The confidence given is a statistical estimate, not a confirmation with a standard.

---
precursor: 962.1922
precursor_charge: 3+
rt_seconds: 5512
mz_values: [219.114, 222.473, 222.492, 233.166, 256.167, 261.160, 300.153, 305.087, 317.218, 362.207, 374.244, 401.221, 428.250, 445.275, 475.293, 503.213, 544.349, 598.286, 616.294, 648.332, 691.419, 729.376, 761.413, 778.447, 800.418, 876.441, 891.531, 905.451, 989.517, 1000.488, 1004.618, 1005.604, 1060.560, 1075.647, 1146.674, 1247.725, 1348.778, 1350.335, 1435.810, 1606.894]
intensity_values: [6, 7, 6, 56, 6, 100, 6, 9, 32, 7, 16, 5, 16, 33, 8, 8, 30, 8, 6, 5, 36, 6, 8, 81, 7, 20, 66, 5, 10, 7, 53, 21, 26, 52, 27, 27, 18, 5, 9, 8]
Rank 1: IFITGSAADLAFAGNSTTAALLSFVQGLK
Confidence in the match: very strong
Not ruled out: none
PTMs: none | Formula: C132H210N32O40 | Intensity explained: 88% | Backbone bonds with an ion: 20 of 28 | Organism: Sordaria macrospora | Measured neutral mass: 2883.555 Da
What each peak is: 219.114 [AF internal] | 233.166 [a2] | 256.167 [AAL internal] | 261.160 [b2] | 300.153 [ADL internal] | 317.218 [y3] | 362.207 [FIT internal] | 374.244 [b3] | 428.250 [y4-17] | 445.275 [y4] | 475.293 [b4] | 544.349 [y5] | 691.419 [y6] | 761.413 [b8] | 778.447 [y7] | 876.441 [b9] | 891.531 [y8] | 989.517 [b10] | 1004.618 [y9] | 1060.560 [b11] | 1075.647 [y10] | 1146.674 [y11] | 1247.725 [y12] | 1348.778 [y13] | 1435.810 [y14] | 1606.894 [y16]

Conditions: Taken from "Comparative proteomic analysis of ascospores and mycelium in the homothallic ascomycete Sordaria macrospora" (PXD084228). Organism of origin: Sordaria macrospora. Sample conditions: genotype: wild type; medium: SWG medium. The enzyme used for digestion was trypsin. Measured on Q Exactive HF (HCD).